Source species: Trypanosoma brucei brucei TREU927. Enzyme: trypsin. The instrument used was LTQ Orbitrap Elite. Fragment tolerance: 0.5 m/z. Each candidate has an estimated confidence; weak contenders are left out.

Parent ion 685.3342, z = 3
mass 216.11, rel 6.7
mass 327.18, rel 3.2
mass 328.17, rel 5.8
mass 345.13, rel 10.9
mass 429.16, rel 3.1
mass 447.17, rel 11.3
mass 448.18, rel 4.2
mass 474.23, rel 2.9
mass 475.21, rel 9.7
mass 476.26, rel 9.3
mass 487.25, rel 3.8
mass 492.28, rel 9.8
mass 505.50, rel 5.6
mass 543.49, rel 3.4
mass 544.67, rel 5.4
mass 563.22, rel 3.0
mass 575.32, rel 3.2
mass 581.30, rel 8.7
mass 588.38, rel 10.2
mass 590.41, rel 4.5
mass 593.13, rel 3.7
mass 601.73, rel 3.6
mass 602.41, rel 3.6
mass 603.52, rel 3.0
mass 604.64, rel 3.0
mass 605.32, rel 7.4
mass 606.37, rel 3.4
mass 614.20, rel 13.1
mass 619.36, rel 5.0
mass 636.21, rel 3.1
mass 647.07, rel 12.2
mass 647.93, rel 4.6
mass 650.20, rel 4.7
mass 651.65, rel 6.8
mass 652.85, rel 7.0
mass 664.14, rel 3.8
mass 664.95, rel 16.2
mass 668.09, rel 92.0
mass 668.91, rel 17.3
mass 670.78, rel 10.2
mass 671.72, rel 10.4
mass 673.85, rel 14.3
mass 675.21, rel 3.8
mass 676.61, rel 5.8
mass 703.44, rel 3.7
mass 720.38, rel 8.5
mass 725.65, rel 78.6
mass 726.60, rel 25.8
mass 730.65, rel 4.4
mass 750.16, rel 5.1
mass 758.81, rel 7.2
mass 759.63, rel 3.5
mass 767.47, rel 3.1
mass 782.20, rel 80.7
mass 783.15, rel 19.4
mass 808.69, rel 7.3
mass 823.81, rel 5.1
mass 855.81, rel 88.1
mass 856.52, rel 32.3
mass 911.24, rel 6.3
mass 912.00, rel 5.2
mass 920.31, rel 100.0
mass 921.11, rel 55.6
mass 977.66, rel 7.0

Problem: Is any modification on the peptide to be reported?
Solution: Yes. To be listed: oxidation on M14.

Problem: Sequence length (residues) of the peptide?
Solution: The peptide has 17 residues.

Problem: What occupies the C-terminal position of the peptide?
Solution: The residue is arginine (R).

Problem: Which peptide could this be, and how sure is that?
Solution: TNEFIDPIDDKFPM(ox)SIR - 0.99

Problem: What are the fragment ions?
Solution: 920.31: y15(2+), 668.09: y11(2+), 855.81: y14(2+), 782.20: y13(2+), 725.65: y12(2+), 345.13: b3, 588.38: b5-NH3, 492.28: b4, 475.21: b4-NH3, 720.38: b6, 605.32: b5, 216.11: b2, 328.17: b3-NH3, 606.37: b5 13C, 327.18: b3-H2O, 474.23: b4-H2O

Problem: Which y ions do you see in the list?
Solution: y11, y12, y13, y14 and y15.

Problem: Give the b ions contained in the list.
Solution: b2, b3, b4, b5 and b6.

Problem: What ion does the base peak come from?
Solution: It is y15(2+) at m/z 920.31: the last 15 residues (EFIDPIDDKFPMSIR), charge 2+.

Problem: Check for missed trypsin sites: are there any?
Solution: Missed cleavages: 1; C-terminal to K11.